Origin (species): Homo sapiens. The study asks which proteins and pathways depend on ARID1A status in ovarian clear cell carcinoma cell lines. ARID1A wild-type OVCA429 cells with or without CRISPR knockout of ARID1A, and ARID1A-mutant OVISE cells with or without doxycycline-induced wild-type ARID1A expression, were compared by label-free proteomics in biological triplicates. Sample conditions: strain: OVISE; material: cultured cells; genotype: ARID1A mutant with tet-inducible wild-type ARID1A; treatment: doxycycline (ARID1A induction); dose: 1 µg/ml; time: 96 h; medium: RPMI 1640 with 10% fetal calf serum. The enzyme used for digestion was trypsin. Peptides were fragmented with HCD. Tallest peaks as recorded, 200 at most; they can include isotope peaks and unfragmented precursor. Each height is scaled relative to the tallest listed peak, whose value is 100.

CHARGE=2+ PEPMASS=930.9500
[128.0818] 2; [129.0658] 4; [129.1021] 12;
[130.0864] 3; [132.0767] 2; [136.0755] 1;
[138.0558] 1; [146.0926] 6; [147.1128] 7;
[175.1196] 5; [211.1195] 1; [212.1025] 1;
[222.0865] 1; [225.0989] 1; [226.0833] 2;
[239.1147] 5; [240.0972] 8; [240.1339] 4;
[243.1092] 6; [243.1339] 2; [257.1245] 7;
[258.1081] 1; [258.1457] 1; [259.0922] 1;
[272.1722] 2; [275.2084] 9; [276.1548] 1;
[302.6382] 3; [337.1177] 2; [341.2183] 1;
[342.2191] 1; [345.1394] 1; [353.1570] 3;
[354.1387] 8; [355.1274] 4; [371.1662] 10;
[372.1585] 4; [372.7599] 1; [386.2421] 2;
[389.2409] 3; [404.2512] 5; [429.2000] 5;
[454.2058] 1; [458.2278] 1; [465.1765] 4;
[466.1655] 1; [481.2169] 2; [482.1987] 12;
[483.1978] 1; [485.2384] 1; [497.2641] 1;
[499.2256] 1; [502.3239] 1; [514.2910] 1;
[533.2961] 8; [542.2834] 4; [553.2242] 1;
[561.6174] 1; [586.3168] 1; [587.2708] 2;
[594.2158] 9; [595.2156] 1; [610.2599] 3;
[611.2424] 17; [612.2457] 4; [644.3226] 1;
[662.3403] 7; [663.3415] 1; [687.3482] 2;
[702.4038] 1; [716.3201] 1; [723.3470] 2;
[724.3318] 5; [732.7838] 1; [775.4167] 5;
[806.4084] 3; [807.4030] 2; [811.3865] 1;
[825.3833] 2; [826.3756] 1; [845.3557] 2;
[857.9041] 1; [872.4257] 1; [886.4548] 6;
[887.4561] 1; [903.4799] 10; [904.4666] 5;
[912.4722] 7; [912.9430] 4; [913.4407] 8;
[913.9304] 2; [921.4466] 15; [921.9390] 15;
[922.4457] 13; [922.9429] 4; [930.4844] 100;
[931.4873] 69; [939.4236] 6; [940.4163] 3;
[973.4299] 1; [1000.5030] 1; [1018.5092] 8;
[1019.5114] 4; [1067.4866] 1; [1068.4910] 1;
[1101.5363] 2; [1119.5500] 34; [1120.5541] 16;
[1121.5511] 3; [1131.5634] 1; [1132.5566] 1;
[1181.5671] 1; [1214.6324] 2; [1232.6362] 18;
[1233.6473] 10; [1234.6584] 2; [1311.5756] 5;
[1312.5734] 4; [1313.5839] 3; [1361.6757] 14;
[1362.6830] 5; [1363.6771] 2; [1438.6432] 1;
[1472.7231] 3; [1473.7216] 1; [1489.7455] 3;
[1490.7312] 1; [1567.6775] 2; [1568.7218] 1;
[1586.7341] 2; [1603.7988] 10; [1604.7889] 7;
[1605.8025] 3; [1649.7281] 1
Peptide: QQNQEITDQLEEEKK isolated at M+1
Probability correct: 90%
Alternatives: -
Modifications: none
Formula: C76H126N22O32
Calculated mass: 1858.8908 Da
Source protein: Golgin subfamily A member 2 (GOLGA2, Q08379)
Taxon: Homo sapiens
Precursor neutral mass: 1859.885 Da (M+1 peak)
Order taken from the database: none
Peak annotations:
- 129.10: y1-H2O
- 130.09: y1-NH3
- 147.11: y1
- 239.11: b2-H2O
- 240.10: b2-NH3
- 240.13: int(EK-H2O)
- 243.11: int(QN)
- 243.13: int(EI)
- 257.12: b2
- 258.11: int(QE)
- 258.15: int(EK)
- 259.09: int(EE)
- 275.21: y2
- 345.14: int(TDQ)
- 353.16: b3-H2O
- 354.14: b3-NH3
- 371.17: b3
- 386.24: y3-H2O
- 404.25: y3
- 458.23: int(ITDQ)
- 481.22: b4-H2O
- 482.20: b4-NH3
- 483.20: b4-NH3 13C
- 485.24: int(NQEI)
- 499.23: b4
- 533.30: y4
- 610.26: b5-H2O
- 611.24: b5-NH3
- 612.25: b5-NH3 13C
- 644.32: y5-H2O
- 662.34: y5
- 663.34: y5 13C
- 723.35: b6-H2O
- 724.33: b6-NH3
- 775.42: y6
- 825.38: b7-NH3
- 857.90: y14-NH3++
- 886.45: y7-NH3
- 887.46: y7-NH3 13C
- 903.48: y7
- 921.45: prec-H2O++
- 939.42: b8-H2O
- 1000.50: y8-H2O
- 1018.51: y8
- 1019.51: y8 13C
- 1067.49: b9-H2O
- 1068.49: b9-H2O 13C
- 1101.54: y9-H2O
- 1119.55: y9
- 1120.55: y9 13C
- 1121.55: y9 13C2
- 1181.57: b10-NH3
- 1214.63: y10-H2O
- 1232.64: y10
- 1233.65: y10 13C
- 1234.66: y10 13C2
- 1361.68: y11
- 1362.68: y11 13C
- 1363.68: y11 13C2
- 1438.64: b12-H2O
- 1472.72: y12-NH3
- 1473.72: y12-NH3 13C
- 1489.75: y12
- 1567.68: b13-H2O
- 1586.73: y13-NH3
- 1603.80: y13
- 1604.79: y13 13C
- 1605.80: y13 13C2